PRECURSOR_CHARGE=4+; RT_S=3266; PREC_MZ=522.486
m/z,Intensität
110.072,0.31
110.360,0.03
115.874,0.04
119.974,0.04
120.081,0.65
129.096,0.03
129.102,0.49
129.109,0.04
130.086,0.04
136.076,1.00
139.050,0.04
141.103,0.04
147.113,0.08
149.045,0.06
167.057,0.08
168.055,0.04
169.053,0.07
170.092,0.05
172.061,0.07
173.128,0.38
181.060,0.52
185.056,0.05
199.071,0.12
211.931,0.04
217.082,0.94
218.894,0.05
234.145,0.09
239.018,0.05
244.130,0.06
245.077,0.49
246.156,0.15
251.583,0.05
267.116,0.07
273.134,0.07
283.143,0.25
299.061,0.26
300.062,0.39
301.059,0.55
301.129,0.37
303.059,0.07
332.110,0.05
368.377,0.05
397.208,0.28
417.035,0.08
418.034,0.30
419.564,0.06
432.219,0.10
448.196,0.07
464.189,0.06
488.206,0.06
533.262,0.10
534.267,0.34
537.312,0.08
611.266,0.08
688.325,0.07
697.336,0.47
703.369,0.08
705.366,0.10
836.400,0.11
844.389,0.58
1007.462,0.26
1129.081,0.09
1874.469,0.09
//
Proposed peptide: DESLKDFNMYFYHYSK (0.99)
PTMs: none; Molecular formula: C97H131N21O29S; Calculated monoisotopic mass: 2085.9142 Da; Intensity explained: 52%; Species: Homo sapiens; Neutral mass: 2085.915 Da
What each peak is: 110.072 Imm-H, 120.081 Imm-F, 129.102 y1-H2O, 130.086 y1-NH3, 136.076 Imm-Y, 147.113 y1, 217.082 a2, 234.145 y2, 244.130 internal-KD, 245.077 b2, 273.134 internal-YH-CO, 301.129 internal-YH, 332.110 b3, 397.208 y3, 448.196 internal-FYH, 534.267 y4, 611.266 internal-YFYH, 697.336 y5, 1007.462 y7

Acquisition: Sampled organism(s): Homo sapiens. Protein cleavage by trypsin. Fragmentation: HCD.